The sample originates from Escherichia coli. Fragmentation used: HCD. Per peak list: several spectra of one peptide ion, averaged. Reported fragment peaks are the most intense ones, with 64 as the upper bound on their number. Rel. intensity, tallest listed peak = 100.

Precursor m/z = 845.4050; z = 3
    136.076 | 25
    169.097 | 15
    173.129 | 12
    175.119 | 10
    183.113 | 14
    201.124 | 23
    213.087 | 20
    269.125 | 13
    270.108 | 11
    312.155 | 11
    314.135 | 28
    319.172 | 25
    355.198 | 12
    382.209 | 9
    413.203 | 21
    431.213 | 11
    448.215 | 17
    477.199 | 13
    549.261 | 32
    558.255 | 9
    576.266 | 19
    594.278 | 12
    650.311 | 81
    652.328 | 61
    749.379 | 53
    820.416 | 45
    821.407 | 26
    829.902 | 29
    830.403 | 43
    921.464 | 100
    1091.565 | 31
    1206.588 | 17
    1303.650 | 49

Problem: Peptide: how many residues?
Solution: The peptide is 25 residues long.

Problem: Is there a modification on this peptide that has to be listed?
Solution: Yes, this peptide carries deamidation on N14.

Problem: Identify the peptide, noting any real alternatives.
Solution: VTETYPANPNGSPN[+0.9840]GITAVTTESGR (prob. 99%)

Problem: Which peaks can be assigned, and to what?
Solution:
- 175.119: y1
- 319.172: y3
- 448.215: y4
- 549.261: y5
- 650.311: y6
- 749.379: y7
- 820.416: y8
- 921.464: y9
- 1091.565: y11
- 1206.588: y12
- 1303.650: y13
- 652.328: y13++
- 829.902: y17++
- 201.124: b2
- 431.213: b4
- 594.278: b5
- 183.113: b2-H2O
- 312.155: b3-H2O
- 413.203: b4-H2O
- 576.266: b5-H2O
- 173.129: a2
- 169.097: PA internal
- 213.087: PN[+0.9840] internal
- 269.125: PNG internal
- 270.108: PN[+0.9840]G internal
- 136.076: Y immonium
- 821.407: y8 isotope
- 830.403: y17++ isotope